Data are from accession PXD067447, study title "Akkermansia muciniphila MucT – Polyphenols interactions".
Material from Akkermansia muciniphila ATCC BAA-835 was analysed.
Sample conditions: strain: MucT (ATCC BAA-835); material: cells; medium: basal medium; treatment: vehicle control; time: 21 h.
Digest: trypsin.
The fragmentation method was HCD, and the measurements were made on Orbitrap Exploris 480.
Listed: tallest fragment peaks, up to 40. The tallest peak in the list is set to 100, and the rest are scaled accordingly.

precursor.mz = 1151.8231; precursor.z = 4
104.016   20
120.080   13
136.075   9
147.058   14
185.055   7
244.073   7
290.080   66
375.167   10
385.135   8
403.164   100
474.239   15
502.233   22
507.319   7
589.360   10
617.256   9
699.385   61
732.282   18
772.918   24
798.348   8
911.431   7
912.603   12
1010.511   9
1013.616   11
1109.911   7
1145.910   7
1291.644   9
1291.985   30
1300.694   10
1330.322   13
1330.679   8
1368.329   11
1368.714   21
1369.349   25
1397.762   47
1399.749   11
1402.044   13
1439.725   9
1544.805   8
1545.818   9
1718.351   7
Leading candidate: C(+71.04)DLVDDPDLLELVEMEIRELLNEYEFPGDDTPIIKGSAVK (tentative)
Fragment annotation:
y6 589.36
y9 912.60
y10 1013.62
y10(2+) 507.32
y13 1300.69
y14 1397.76
y14(2+) 699.39
y15 1544.81
y15(2+) 772.92
y34(3+) 1291.64
y36(3+) 1368.33
b2 290.08
b3 403.16
b4 502.23
b5 617.26
b6 732.28
a1 147.06
a3 375.17
a4 474.24
internal-PGDD 385.14
immonium F 120.08
immonium Y 136.08
y34(3+)+i 1291.99
y15+i 1545.82